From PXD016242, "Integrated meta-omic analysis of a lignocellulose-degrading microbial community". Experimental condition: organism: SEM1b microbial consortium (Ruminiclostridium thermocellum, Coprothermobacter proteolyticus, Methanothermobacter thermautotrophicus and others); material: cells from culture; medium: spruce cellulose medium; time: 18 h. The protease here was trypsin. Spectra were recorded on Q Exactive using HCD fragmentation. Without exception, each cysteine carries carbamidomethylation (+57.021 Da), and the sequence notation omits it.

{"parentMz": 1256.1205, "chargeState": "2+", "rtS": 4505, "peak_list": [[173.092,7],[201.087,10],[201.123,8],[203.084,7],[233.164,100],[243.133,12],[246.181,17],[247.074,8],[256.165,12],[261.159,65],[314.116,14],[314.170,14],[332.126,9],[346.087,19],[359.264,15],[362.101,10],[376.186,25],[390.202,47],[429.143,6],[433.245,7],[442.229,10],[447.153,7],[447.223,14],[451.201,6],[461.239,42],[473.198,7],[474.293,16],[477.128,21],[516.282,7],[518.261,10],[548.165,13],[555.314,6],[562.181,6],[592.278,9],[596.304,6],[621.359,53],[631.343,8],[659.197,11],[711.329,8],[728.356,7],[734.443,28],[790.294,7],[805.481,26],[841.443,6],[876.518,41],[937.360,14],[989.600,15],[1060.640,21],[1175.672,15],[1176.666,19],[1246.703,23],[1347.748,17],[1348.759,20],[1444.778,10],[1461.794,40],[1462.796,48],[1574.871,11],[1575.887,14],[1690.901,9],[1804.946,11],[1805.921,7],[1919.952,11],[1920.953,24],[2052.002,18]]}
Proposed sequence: FIEAMDDDINTADAIAAIFDIVK (confidence 99%)
Elemental formula: C112H175N25O38S
Monoisotopic mass: 2510.2251 Da
Share of listed intensity explained: 85%
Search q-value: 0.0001
Protein: Cysteine--tRNA ligase (cysS, A3DH43)
Protein positions: 354-376
Precursor neutral mass: 2510.226 Da
Assigned peaks:
mz,ion
173.092,internal TA
201.087,internal EA
203.084,internal AM
233.164,a2
243.133,internal IE
246.181,y2
247.074,internal MD
256.165,internal AIA
261.159,b2
314.116,internal EAM-H2O
314.170,internal IEA
332.126,internal EAM
346.087,internal DDD
359.264,y3
362.101,internal MDD
376.186,internal IFD
390.202,b3
433.245,a4
447.153,internal EAMD
447.223,internal AIFD
461.239,b4
474.293,y4
477.128,internal MDDD
592.278,b5
621.359,y5
734.443,y6
805.481,y7
876.518,y8
937.360,b8
989.600,y9
1060.640,y10
1175.672,y11
1176.666,y11 M+1
1246.703,y12
1347.748,y13
1348.759,y13 M+1
1444.778,y14-NH3
1461.794,y14
1462.796,y14 M+1
1574.871,y15
1575.887,y15 M+1
1804.946,y17
1919.952,y18
1920.953,y18 M+1